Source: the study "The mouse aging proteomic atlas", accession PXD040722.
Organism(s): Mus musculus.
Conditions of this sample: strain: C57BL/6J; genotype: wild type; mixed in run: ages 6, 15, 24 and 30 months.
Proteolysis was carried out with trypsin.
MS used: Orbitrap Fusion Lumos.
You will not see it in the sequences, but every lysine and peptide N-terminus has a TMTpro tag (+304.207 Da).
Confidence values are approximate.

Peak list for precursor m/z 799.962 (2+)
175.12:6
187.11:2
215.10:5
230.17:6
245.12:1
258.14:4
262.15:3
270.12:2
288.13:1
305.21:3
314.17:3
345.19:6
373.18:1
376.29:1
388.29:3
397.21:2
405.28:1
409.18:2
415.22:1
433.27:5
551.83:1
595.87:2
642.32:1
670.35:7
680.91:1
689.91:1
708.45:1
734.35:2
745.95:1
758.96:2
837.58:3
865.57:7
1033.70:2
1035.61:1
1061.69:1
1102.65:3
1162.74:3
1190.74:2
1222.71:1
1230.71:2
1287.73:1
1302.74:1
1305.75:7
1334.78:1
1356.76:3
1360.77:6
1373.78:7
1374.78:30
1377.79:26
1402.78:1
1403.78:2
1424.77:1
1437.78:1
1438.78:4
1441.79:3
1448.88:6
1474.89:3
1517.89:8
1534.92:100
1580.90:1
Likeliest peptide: QKPVEM(+15.99)SR
Confidence: very likely, 90%
Next best: none close
Mods: oxidation on M6
Protein match: Platelet endothelial cell adhesion molecule (Pecam1, Q08481)
Protein positions: 621-628
Interpreted peaks: 670.35 [y6-CH4SO], 865.57 [b2], 175.12 [y1], 345.19 [y3-CH4SO], 433.27 [b1], 1102.65 [y7-CH4SO], 305.21 [whole tag], 262.15 [y2], 1162.74 [a5], 837.58 [a2], 1190.74 [b5], 1033.70 [a4], 734.35 [y6], 409.18 [y3], 595.87 [b5^2], 405.28 [a1], 245.12 [y2-NH3], 1061.69 [b4]